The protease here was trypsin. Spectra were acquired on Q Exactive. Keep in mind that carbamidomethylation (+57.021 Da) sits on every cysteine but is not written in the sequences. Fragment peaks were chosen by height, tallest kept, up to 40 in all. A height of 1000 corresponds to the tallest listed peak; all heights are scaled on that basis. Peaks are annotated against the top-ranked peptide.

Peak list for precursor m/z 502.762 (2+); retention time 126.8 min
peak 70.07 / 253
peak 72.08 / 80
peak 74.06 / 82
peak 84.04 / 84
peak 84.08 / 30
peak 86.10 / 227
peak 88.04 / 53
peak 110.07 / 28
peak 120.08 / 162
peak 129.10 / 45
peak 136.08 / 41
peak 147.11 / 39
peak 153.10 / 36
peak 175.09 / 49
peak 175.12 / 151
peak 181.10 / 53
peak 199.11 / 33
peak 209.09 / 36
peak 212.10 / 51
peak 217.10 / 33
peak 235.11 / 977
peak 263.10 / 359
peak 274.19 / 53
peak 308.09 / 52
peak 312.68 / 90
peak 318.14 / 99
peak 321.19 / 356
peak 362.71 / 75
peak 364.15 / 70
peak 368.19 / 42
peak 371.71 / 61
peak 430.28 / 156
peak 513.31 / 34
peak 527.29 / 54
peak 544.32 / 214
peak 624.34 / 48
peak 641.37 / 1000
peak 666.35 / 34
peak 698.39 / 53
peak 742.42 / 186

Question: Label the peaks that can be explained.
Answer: 70.07 (imm. P) | 72.08 (imm. V) | 74.06 (imm. T) | 88.04 (a1) | 120.08 (imm. F) | 175.12 (y1) | 181.10 (int(TP-18)) | 199.11 (int(TP)) | 212.10 (int(PN)) | 235.11 (a2) | 263.10 (b2) | 274.19 (y2) | 312.68 (y6-17(2+)) | 321.19 (y6(2+)) | 362.71 (y7-18(2+)) | 364.15 (b3) | 368.19 (int(PNGV)) | 371.71 (y7(2+)) | 430.28 (y4) | 527.29 (y5-17) | 544.32 (y5) | 624.34 (y6-17) | 641.37 (y6) | 742.42 (y7)

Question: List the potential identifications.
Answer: DFTPNGVVR - 99%

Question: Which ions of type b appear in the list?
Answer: b2 and b3.